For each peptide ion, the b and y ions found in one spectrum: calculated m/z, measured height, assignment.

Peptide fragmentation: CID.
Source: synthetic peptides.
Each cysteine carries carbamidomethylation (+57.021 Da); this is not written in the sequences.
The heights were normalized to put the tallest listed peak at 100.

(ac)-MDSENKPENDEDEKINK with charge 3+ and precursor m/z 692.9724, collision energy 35
moz 251.6710 height 1 label y_4²⁺ | moz 261.1557 height 6 label y_2 | moz 289.0853 height 10 label b_2 | moz 316.1923 height 5 label y_5²⁺ | moz 374.2398 height 12 label y_3 | moz 376.1173 height 4 label b_3 | moz 438.2271 height 13 label y_7²⁺ | moz 487.2002 height 10 label b_8²⁺ | moz 495.7405 height 3 label y_8²⁺ | moz 502.3347 height 8 label y_4
moz 505.1599 height 3 label b_4 | moz 544.2217 height 3 label b_9²⁺ | moz 552.7620 height 6 label y_9²⁺ | moz 601.7352 height 3 label b_10²⁺ | moz 617.2833 height 4 label y_10²⁺ | moz 619.2028 height 2 label b_5 | moz 631.3774 height 15 label y_5 | moz 666.2564 height 26 label b_11²⁺ | moz 729.8572 height 16 label y_12²⁺ | moz 746.4043 height 20 label y_6
moz 747.2978 height 9 label b_6 | moz 786.8787 height 76 label y_13²⁺ | moz 844.3505 height 2 label b_7 | moz 851.4000 height 18 label y_14²⁺ | moz 852.3387 height 21 label b_14²⁺ | moz 875.4469 height 12 label y_7 | moz 894.9160 height 46 label y_15²⁺ | moz 908.8807 height 6 label b_15²⁺ | moz 952.4294 height 100 label y_16²⁺ | moz 965.9022 height 17 label b_16²⁺
moz 973.3931 height 10 label b_8 | moz 990.4738 height 8 label y_8 | moz 1087.4360 height 3 label b_9 | moz 1104.5167 height 5 label y_9 | moz 1202.4630 height 9 label b_10 | moz 1330.6121 height 13 label y_11 | moz 1331.5056 height 9 label b_11 | moz 1446.5326 height 4 label b_12 | moz 1575.5752 height 2 label b_13

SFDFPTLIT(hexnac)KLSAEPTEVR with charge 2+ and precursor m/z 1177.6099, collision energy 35
moz 350.1347 height 4 label b_3 | moz 497.2031 height 3 label b_4 | moz 594.2559 height 1 label b_5 | moz 601.3304 height 59 label y_5 | moz 695.3035 height 1 label b_6 | moz 730.3730 height 22 label y_6 | moz 801.4101 height 23 label y_7 | moz 808.3876 height 10 label b_7 | moz 888.4421 height 61 label y_8 | moz 921.4716 height 21 label b_8
moz 925.9747 height 2 label b_15²⁺ | moz 929.5120 height 13 label y_15²⁺ | moz 976.4986 height 2 label b_16²⁺ | moz 1001.5262 height 45 label y_9 | moz 1003.0463 height 100 label y_16²⁺ | moz 1060.5597 height 11 label y_17²⁺ | moz 1090.5541 height 1 label b_18²⁺ | moz 1129.6212 height 29 label y_10 | moz 1134.0939 height 3 label y_18²⁺ | moz 1433.7482 height 38 label y_11
moz 1466.7777 height 4 label b_11 | moz 1546.8323 height 25 label y_12 | moz 1553.8097 height 4 label b_12 | moz 1624.8469 height 3 label b_13 | moz 1659.9164 height 4 label y_13 | moz 1753.8894 height 6 label b_14 | moz 1760.9640 height 3 label y_14 | moz 1858.0168 height 9 label y_15

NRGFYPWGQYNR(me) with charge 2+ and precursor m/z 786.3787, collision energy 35
moz 271.1513 height 11 label b_2 | moz 303.1775 height 2 label y_2 | moz 419.2037 height 2 label y_6²⁺ | moz 461.2219 height 2 label b_7²⁺ | moz 466.2408 height 10 label y_3 | moz 467.7301 height 8 label y_7²⁺ | moz 475.2412 height 8 label b_4 | moz 489.7327 height 3 label b_8²⁺ | moz 549.2618 height 5 label y_8²⁺ | moz 553.7620 height 4 label b_9²⁺
moz 594.2994 height 8 label y_4 | moz 635.2936 height 4 label b_10²⁺ | moz 638.3045 height 50 label b_5 | moz 651.3209 height 20 label y_5 | moz 692.3151 height 2 label b_11²⁺ | moz 729.3573 height 14 label y_11²⁺ | moz 735.3573 height 6 label b_6 | moz 837.4002 height 5 label y_6 | moz 921.4366 height 20 label b_7 | moz 934.4530 height 100 label y_7
moz 978.4581 height 14 label b_8 | moz 1097.5164 height 19 label y_8 | moz 1106.5166 height 17 label b_9 | moz 1244.5847 height 7 label y_9 | moz 1269.5800 height 7 label b_10 | moz 1301.6062 height 43 label y_10 | moz 1383.6229 height 30 label b_11

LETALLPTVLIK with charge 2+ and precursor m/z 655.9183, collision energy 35
moz 243.1339 height 21 label b_2 | moz 260.1969 height 2 label y_2 | moz 344.1816 height 10 label b_3 | moz 373.2809 height 5 label y_3 | moz 415.2187 height 11 label b_4 | moz 472.3493 height 3 label y_4 | moz 484.3311 height 4 label y_9²⁺ | moz 528.3028 height 41 label b_5 | moz 534.8550 height 11 label y_10²⁺ | moz 573.3970 height 6 label y_5
moz 599.3763 height 12 label y_11²⁺ | moz 641.3868 height 76 label b_6 | moz 670.4498 height 100 label y_6 | moz 738.4396 height 2 label b_7 | moz 783.5339 height 75 label y_7 | moz 839.4873 height 3 label b_8 | moz 896.6179 height 35 label y_8 | moz 938.5557 height 4 label b_9 | moz 967.6550 height 14 label y_9 | moz 1051.6398 height 5 label b_10
moz 1068.7028 height 43 label y_10 | moz 1164.7239 height 11 label b_11

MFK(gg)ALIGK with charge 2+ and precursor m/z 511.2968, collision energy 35
moz 147.1128 height 1 label y_1 | moz 204.1343 height 37 label y_2 | moz 251.1734 height 46 label y_5²⁺ | moz 279.1162 height 16 label b_2 | moz 317.2183 height 34 label y_3 | moz 372.2423 height 16 label y_6²⁺ | moz 409.7333 height 2 label b_6²⁺ | moz 430.3024 height 22 label y_4 | moz 438.2440 height 1 label b_7²⁺ | moz 445.7766 height 57 label y_7²⁺
moz 501.3395 height 83 label y_5 | moz 521.2541 height 36 label b_3 | moz 592.2912 height 10 label b_4 | moz 705.3752 height 27 label b_5 | moz 743.4774 height 100 label y_6 | moz 818.4593 height 57 label b_6 | moz 875.4808 height 10 label b_7 | moz 890.5458 height 21 label y_7

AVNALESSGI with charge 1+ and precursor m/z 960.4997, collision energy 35
moz 285.1557 height 2 label b_3 | moz 356.1928 height 5 label b_4 | moz 363.1874 height 1 label y_4 | moz 469.2769 height 20 label b_5 | moz 492.2300 height 12 label y_5 | moz 598.3195 height 67 label b_6 | moz 605.3141 height 13 label y_6 | moz 676.3512 height 6 label y_7 | moz 685.3515 height 51 label b_7 | moz 772.3835 height 100 label b_8
moz 790.3941 height 11 label y_8 | moz 829.4050 height 96 label b_9 | moz 889.4625 height 2 label y_9

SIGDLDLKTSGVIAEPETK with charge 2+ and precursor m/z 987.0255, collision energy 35
moz 373.1718 height 3 label b_4 | moz 377.2031 height 1 label y_3 | moz 474.2558 height 100 label y_4 | moz 486.2558 height 5 label b_5 | moz 515.7744 height 2 label y_10²⁺ | moz 566.2982 height 8 label y_11²⁺ | moz 601.2828 height 15 label b_6 | moz 603.2985 height 13 label y_5 | moz 630.3457 height 3 label y_12²⁺ | moz 650.3614 height 1 label b_13²⁺
moz 674.3356 height 35 label y_6 | moz 685.8799 height 4 label b_14²⁺ | moz 686.8878 height 11 label y_13²⁺ | moz 714.3668 height 14 label b_7 | moz 744.4012 height 6 label y_14²⁺ | moz 750.4012 height 2 label b_15²⁺ | moz 787.4196 height 44 label y_7 | moz 798.9276 height 2 label b_16²⁺ | moz 800.9432 height 36 label y_15²⁺ | moz 842.4618 height 11 label b_8
moz 858.4567 height 8 label y_16²⁺ | moz 886.4880 height 30 label y_8 | moz 913.9727 height 2 label b_18²⁺ | moz 943.5095 height 48 label y_9 | moz 1030.5415 height 48 label y_10 | moz 1087.5630 height 5 label b_11 | moz 1131.5892 height 93 label y_11 | moz 1186.6313 height 21 label b_12 | moz 1259.6842 height 48 label y_12 | moz 1299.7155 height 34 label b_13
moz 1370.7526 height 22 label b_14 | moz 1372.7682 height 45 label y_13 | moz 1487.7952 height 17 label y_14 | moz 1499.7952 height 88 label b_15 | moz 1600.8793 height 2 label y_15 | moz 1725.8905 height 11 label b_17 | moz 1772.9276 height 2 label y_17 | moz 1826.9382 height 2 label b_18

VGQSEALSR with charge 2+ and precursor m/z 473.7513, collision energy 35
moz 157.0972 height 5 label b_2 | moz 175.1190 height 5 label y_1 | moz 262.1510 height 37 label y_2 | moz 285.1557 height 26 label b_3 | moz 288.1610 height 2 label y_5²⁺ | moz 372.1878 height 22 label b_4 | moz 375.2350 height 27 label y_3 | moz 395.7063 height 69 label y_7²⁺ | moz 424.2170 height 16 label y_8²⁺ | moz 446.2722 height 61 label y_4
moz 501.2303 height 20 label b_5 | moz 572.2675 height 11 label b_6 | moz 575.3148 height 31 label y_5 | moz 662.3468 height 100 label y_6 | moz 685.3515 height 15 label b_7 | moz 772.3835 height 4 label b_8 | moz 790.4053 height 12 label y_7 | moz 847.4268 height 28 label y_8

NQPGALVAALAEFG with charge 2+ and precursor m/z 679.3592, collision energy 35
moz 223.1077 height 27 label y_2 | moz 243.1088 height 6 label b_2 | moz 352.1503 height 12 label y_3 | moz 397.1830 height 6 label b_4 | moz 423.1874 height 27 label y_4 | moz 468.2201 height 24 label b_5 | moz 536.2715 height 36 label y_5 | moz 581.3042 height 18 label b_6 | moz 607.3086 height 48 label y_6 | moz 751.4097 height 21 label b_8
moz 777.4141 height 21 label y_8 | moz 822.4468 height 30 label b_9 | moz 890.4982 height 15 label y_9 | moz 935.5309 height 64 label b_10 | moz 961.5353 height 6 label y_10 | moz 1006.5680 height 42 label b_11 | moz 1115.6095 height 9 label y_12 | moz 1135.6106 height 100 label b_12

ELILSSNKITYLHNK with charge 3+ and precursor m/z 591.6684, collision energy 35
moz 243.1339 height 13 label b_2 | moz 261.1557 height 9 label y_2 | moz 356.2180 height 8 label b_3 | moz 388.2085 height 9 label y_6²⁺ | moz 398.2146 height 10 label y_3 | moz 443.2556 height 2 label b_8²⁺ | moz 444.7505 height 3 label y_7²⁺ | moz 469.3021 height 3 label b_4 | moz 499.7977 height 2 label b_9²⁺ | moz 508.7980 height 3 label y_8²⁺
moz 511.2987 height 32 label y_4 | moz 550.3215 height 2 label b_10²⁺ | moz 556.3341 height 4 label b_5 | moz 565.8195 height 3 label y_9²⁺ | moz 609.3355 height 27 label y_10²⁺ | moz 631.8531 height 1 label b_11²⁺ | moz 643.3661 height 4 label b_6 | moz 652.8515 height 100 label y_11²⁺ | moz 674.3621 height 24 label y_5 | moz 709.3936 height 94 label y_12²⁺
moz 756.9247 height 7 label b_13²⁺ | moz 757.4091 height 8 label b_7 | moz 765.9355 height 69 label y_13²⁺ | moz 775.4097 height 33 label y_6 | moz 813.9461 height 8 label b_14²⁺ | moz 822.4776 height 2 label y_14²⁺ | moz 885.5040 height 4 label b_8 | moz 888.4938 height 3 label y_7 | moz 998.5881 height 1 label b_9

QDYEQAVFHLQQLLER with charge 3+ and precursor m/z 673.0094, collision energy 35
moz 244.0928 height 7 label b_2 | moz 304.1616 height 7 label y_2 | moz 407.1561 height 7 label b_3 | moz 417.2456 height 18 label y_3 | moz 518.7985 height 36 label y_8²⁺ | moz 530.3297 height 18 label y_4 | moz 536.1987 height 7 label b_4 | moz 559.7487 height 25 label b_9²⁺ | moz 592.3328 height 79 label y_9²⁺ | moz 616.2908 height 21 label b_10²⁺
moz 641.8669 height 82 label y_10²⁺ | moz 658.3882 height 46 label y_5 | moz 664.2573 height 68 label b_5 | moz 677.3855 height 7 label y_11²⁺ | moz 735.2944 height 14 label b_6 | moz 741.4148 height 79 label y_12²⁺ | moz 744.3493 height 7 label b_12²⁺ | moz 786.4468 height 43 label y_6 | moz 800.8914 height 7 label b_13²⁺ | moz 805.9361 height 50 label y_13²⁺
moz 887.4678 height 100 label y_14²⁺ | moz 899.5309 height 29 label y_7 | moz 921.9547 height 4 label b_15²⁺ | moz 944.9813 height 21 label y_15²⁺ | moz 981.4312 height 4 label b_8 | moz 1036.5898 height 11 label y_8 | moz 1183.6582 height 4 label y_9

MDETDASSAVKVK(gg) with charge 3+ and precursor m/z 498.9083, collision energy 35
moz 244.6632 height 2 label y_3²⁺ | moz 247.0747 height 15 label b_2 | moz 261.1557 height 18 label y_1 | moz 294.1974 height 10 label y_4²⁺ | moz 329.7159 height 17 label y_5²⁺ | moz 360.2242 height 17 label y_2 | moz 373.2320 height 30 label y_6²⁺ | moz 376.1173 height 10 label b_3 | moz 416.7480 height 18 label y_7²⁺ | moz 452.2665 height 6 label y_8²⁺
moz 477.1650 height 55 label b_4 | moz 488.3191 height 71 label y_3 | moz 509.7800 height 4 label y_9²⁺ | moz 560.3038 height 16 label y_10²⁺ | moz 568.2504 height 11 label b_11²⁺ | moz 587.3875 height 100 label y_4 | moz 592.1919 height 8 label b_5 | moz 617.7846 height 16 label b_12²⁺ | moz 624.8251 height 45 label y_11²⁺ | moz 658.4246 height 27 label y_5
moz 663.2290 height 15 label b_6 | moz 682.3386 height 38 label y_12²⁺ | moz 745.4567 height 12 label y_6 | moz 750.2610 height 12 label b_7 | moz 832.4887 height 3 label y_7 | moz 837.2931 height 5 label b_8 | moz 908.3302 height 8 label b_9 | moz 1007.3986 height 2 label b_10